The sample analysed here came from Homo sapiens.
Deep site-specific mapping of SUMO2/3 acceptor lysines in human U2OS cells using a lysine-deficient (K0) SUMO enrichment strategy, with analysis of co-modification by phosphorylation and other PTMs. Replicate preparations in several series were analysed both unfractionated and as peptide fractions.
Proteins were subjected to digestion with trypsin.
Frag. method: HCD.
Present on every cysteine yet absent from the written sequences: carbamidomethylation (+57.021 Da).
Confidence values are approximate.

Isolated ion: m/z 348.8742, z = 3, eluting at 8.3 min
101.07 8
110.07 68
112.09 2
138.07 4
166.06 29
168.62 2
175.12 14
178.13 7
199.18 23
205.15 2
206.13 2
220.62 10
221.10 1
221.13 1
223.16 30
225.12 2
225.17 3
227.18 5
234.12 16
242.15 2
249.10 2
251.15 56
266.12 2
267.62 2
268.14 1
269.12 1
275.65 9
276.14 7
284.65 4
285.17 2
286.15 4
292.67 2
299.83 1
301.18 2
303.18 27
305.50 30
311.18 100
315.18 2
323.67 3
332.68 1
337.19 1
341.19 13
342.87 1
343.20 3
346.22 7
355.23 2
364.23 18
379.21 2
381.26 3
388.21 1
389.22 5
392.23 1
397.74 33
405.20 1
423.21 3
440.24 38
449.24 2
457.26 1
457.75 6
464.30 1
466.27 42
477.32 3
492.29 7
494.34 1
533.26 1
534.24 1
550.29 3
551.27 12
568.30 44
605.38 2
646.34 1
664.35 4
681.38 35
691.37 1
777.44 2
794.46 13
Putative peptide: LHLIQHQR
Reliability: 0.80
Alternatives: IHLIQHQR (confidence 0.15)
Peak identities (best match):
101.07 → Q immonium
110.07 → H immonium
112.09 → R-NH3 immonium
175.12 → y1
199.18 → LI-CO internal
220.62 → y3^2
223.16 → a2
227.18 → LI internal
242.15 → IQ internal
251.15 → b2
266.12 → QH internal
276.14 → y4-NH3^2
284.65 → y4^2
285.17 → y2-H2O
286.15 → y2-NH3
303.18 → y2
311.18 → y7^3
332.68 → y5-NH3^2
341.19 → y5^2
342.87 → precursor-H2O^3
343.20 → precursor-NH3^3
346.22 → b3-H2O
355.23 → LIQ internal
364.23 → b3
379.21 → IQH internal
389.22 → y6-NH3^2
397.74 → y6^2
423.21 → y3-NH3
440.24 → y3
457.75 → y7-NH3^2
466.27 → y7^2
477.32 → b4
492.29 → HLIQ internal
550.29 → y4-H2O
551.27 → y4-NH3
568.30 → y4
605.38 → b5
664.35 → y5-NH3
681.38 → y5
777.44 → y6-NH3
794.46 → y6